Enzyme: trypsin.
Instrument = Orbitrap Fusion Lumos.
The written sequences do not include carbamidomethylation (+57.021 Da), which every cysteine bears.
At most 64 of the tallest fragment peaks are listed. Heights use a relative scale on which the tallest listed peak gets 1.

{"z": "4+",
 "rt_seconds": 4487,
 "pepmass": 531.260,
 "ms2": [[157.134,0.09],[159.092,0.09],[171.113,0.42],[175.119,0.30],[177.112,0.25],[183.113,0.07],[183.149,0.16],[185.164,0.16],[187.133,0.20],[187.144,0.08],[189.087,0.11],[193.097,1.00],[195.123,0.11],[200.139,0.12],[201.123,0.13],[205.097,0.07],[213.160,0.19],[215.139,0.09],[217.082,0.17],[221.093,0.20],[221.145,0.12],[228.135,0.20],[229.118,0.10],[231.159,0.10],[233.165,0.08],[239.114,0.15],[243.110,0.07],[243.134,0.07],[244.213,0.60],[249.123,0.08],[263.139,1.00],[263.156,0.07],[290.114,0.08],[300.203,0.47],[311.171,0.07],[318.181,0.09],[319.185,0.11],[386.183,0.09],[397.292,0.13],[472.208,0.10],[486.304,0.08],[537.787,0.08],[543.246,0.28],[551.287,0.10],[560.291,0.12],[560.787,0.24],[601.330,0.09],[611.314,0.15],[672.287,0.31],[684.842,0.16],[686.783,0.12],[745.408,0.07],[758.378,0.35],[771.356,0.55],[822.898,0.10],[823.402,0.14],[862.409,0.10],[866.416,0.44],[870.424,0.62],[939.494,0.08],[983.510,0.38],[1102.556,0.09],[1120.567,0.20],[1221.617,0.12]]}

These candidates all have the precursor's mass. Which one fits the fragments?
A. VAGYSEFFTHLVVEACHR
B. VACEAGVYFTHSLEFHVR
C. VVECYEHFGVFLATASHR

Chosen: A (VAGYSEFFTHLVVEACHR).

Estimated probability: 99%
Annotation: 175.12 = y1; 472.21 = y3; 543.25 = y4; 672.29 = y5; 771.36 = y6; 386.18 = y6(2+); 870.42 = y7; 983.51 = y8; 1120.57 = y9; 560.79 = y9(2+); 1221.62 = y10; 611.31 = y10(2+); 684.84 = y11(2+); 758.38 = y12(2+); 822.90 = y13(2+); 866.42 = y14(2+); 171.11 = b2; 228.14 = b3; 1102.56 = y9-18; 200.14 = a3; 185.16 = LV-28 internal; 189.09 = SE-28 internal; 193.10 = GY-28 internal; 201.12 = VE-28 internal; 213.16 = LV internal; 217.08 = SE internal; 221.09 = GY internal; 229.12 = VE internal; 239.11 = TH internal; 249.12 = FT internal; 823.40 = y13(2+) isotope